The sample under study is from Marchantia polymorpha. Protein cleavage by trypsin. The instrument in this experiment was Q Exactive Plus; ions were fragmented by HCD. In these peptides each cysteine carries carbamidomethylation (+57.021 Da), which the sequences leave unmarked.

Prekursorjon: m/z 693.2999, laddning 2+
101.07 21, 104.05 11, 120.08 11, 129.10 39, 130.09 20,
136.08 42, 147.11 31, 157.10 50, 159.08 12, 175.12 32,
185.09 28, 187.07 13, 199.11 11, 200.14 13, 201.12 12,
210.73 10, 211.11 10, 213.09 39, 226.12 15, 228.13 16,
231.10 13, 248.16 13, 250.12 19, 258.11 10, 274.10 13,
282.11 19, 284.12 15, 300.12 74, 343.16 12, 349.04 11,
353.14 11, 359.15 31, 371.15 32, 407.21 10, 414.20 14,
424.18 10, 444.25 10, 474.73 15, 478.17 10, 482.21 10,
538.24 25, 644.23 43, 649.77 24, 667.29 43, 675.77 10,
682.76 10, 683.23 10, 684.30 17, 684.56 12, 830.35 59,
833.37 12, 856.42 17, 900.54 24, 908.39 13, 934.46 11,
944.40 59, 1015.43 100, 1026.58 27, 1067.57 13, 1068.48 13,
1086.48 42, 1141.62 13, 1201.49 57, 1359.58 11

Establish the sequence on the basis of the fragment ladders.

Precursor m/z = 693.2999, charge = 2+, neutral mass = 1384.585 Da.

The y series is read from the C-terminus and starts from water plus a proton (19.018):
y1 175.12: +156.10 = R
y3 407.21: +232.09 = a mass that would fit M + T
y4 538.24: +131.03 = M
y5 667.29: +129.05 = E
y6 830.35: +163.06 = Y
y7 944.40: +114.05 = N
y8 1015.43: +71.03 = A
y9 1086.48: +71.05 = A
y10 1201.49: +115.01 = D
From the final y ion to the full peptide (MH+): 184.10 = a mass that would fit A + L/I, or P + S

In the b series, reading runs from the N-terminus and begins at a proton (1.007):
b2 185.09: +184.08 = a mass that would fit P + S
b3 300.12: +115.03 = D
b4 371.15: +71.03 = A

Combined: [gap 184.08]DAANYEM[gap 232.09]R. These steps give only the mass of each gap.

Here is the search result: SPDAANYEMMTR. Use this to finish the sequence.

Gap 184.08 -> SP (184.085)
Gap 232.09 -> MT (232.088)
The whole peptide comes to 1384.575 Da, against 1384.585 measured.

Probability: 0.90
Peak identities: y1 at 175.12, y3 at 407.21, y4 at 538.24, y5 at 667.29, y6 at 830.35, y7 at 944.40, y8 at 1015.43, y9 at 1086.48, y10 at 1201.49, y11++ at 649.77, b2 at 185.09, b3 at 300.12, b4 at 371.15, b3-H2O at 282.11, b4-H2O at 353.14, b5-H2O at 424.18, a2 at 157.10, a4 at 343.16, int DA-CO at 159.08, int DA at 187.07, int PD at 213.09, int DAA at 258.11, int PDA at 284.12, immonium M at 104.05, immonium Y at 136.08